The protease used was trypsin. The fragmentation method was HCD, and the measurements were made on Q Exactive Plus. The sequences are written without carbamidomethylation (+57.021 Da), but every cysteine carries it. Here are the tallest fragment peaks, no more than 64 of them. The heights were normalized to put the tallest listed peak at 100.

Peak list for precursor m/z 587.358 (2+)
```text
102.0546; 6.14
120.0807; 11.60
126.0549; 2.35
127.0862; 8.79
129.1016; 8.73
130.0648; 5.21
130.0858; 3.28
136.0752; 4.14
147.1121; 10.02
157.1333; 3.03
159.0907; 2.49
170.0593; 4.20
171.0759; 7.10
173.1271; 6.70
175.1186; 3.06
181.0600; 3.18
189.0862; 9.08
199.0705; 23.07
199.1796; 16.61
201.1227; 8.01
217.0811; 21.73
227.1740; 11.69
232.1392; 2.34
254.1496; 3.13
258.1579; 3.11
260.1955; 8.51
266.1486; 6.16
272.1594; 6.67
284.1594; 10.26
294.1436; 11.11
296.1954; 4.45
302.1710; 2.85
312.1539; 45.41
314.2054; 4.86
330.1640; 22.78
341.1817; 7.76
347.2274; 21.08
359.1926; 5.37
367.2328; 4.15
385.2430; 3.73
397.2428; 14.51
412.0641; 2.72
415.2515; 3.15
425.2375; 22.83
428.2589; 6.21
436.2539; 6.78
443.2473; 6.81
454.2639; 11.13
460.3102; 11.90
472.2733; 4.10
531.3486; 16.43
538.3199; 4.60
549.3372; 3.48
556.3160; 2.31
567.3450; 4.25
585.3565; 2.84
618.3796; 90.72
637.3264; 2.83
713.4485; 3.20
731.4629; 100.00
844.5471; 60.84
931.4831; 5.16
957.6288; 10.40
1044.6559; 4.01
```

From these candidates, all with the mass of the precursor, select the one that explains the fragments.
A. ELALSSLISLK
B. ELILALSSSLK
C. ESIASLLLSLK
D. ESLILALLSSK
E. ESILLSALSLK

E fits best. The matched b and y ions number 5 for A, 4 for B, 9 for C, 9 for D and 13 for E.

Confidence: 0.99
Fragment assignments: a1 at 102.0546, y1-H2O at 129.1016, y1-NH3 at 130.0858, y1 at 147.1121, int(SI-CO) at 173.1271, a2 at 189.0862, b2-H2O at 199.0705, int(IL-CO) at 199.1796, int(SI) at 201.1227, b2 at 217.0811, int(IL) at 227.1740, int(LSA-H2O) at 254.1496, y2 at 260.1955, int(LSA) at 272.1594, int(SIL-H2O) at 296.1954, a3 at 302.1710, b3-H2O at 312.1539, int(SIL) at 314.2054, b3 at 330.1640, y3 at 347.2274, int(SALS) at 359.1926, int(LLSA) at 385.2430, a4 at 415.2515, b4-H2O at 425.2375, b4 at 443.2473, y4 at 460.3102, y5 at 531.3486, b5-H2O at 538.3199, y6 at 618.3796, y7-H2O at 713.4485, y7 at 731.4629, y8 at 844.5471, y9 at 957.6288, y10 at 1044.6559